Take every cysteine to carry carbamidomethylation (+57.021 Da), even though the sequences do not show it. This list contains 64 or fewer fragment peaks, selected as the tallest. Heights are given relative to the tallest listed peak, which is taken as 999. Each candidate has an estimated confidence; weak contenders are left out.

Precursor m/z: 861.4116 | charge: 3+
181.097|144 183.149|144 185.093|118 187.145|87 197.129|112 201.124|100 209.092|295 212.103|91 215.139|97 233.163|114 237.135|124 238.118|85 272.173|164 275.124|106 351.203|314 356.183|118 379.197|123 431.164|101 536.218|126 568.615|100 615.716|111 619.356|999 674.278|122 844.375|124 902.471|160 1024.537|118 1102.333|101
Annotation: 619.356 = y5, 902.471 = y8, 209.092 = b2, 379.197 = b4, 181.097 = a2, 238.118 = a3, 351.203 = a4, 185.093 = int(PS), 237.135 = int(VH), 275.124 = int(HH)
Peptide: [-17.0265]-QPGLFDEWVHHVHDAPDPSFIR (uncertain)

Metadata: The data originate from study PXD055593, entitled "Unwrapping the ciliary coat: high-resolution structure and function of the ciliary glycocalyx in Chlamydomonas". In terms of species, the sample is from Chlamydomonas reinhardtii. The sample: strain: M32; genotype: wild type; material: isolated cilia. Peptides were generated by digestion with trypsin. Fragmentation: HCD; instrument: Q Exactive HF.